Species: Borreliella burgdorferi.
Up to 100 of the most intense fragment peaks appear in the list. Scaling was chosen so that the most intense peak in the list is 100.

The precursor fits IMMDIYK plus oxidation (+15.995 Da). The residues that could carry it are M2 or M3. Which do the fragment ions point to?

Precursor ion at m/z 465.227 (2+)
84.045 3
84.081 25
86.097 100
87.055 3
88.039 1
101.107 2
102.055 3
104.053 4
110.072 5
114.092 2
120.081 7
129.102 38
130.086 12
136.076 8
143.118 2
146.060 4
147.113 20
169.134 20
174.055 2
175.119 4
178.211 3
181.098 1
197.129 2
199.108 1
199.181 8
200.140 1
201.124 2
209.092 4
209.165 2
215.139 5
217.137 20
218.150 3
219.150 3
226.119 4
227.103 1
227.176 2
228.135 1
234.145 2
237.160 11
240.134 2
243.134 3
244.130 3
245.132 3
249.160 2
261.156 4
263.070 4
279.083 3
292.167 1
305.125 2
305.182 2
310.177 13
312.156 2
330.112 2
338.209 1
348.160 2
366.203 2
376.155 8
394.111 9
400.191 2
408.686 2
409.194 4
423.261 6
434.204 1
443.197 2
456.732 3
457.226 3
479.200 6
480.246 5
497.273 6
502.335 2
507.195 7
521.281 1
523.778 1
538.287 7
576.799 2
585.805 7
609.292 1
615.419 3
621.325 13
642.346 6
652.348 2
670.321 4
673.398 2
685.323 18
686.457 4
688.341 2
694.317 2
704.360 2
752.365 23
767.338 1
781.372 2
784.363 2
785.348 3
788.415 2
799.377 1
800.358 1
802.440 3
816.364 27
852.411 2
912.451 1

The modification is located at M3, i.e. IMM[Oxidation]DIYK. The evidence from b2 at 245.132 and y5 at 685.323 fits M3 and not M2.

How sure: very strong, 99%
Fragment matches:
ion	m/z
y1	147.113
y2	310.177
y3	423.261
y4	538.287
y5	685.323
y6	816.364
y6++	408.686
b2	245.132
b4	507.195
y1-H2O	129.102
y1-NH3	130.086
y2-H2O	292.167
y5-CH4SO	621.325
y6-CH4SO	752.365
b4-CH4SO	443.197
a2	217.137
a4	479.200
internal-M[Oxidation]D	263.070
internal-MM[Oxidation]	279.083
internal-M[Oxidation]DI	376.155
internal-MM[Oxidation]D	394.111
Imm-K-NH3	84.081
Imm-L/I	86.097
Imm-D	88.039
Imm-K	101.107
Imm-M	104.053
Imm-Y	136.076